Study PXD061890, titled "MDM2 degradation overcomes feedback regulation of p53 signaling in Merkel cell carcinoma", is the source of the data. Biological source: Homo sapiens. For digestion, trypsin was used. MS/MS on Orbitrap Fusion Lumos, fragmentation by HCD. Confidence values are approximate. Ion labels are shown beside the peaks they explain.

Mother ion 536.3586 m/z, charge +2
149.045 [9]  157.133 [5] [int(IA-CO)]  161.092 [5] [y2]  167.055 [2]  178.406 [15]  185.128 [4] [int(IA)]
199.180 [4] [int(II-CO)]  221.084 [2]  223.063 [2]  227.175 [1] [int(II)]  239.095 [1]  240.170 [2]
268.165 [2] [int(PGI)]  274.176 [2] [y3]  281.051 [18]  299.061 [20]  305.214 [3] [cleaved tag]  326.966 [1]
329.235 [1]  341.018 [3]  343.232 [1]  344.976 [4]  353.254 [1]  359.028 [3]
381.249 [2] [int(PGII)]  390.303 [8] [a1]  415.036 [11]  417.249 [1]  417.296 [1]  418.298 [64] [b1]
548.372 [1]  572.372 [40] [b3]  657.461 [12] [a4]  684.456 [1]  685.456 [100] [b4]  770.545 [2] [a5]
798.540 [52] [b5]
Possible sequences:
- [+304.2071]-IPGIIIAA (prob. 0.95)
Mods: a TMTpro tag on the N-terminus | Precursor error: +0.2 ppm | Explained intensity: 75% | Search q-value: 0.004 | Protein: DNA replication licensing factor MCM5 (MCM5, P33992) | Location: 151-158 | Specificity: one end was not made by the enzyme | Order not fixed by the main ion series: P2-G3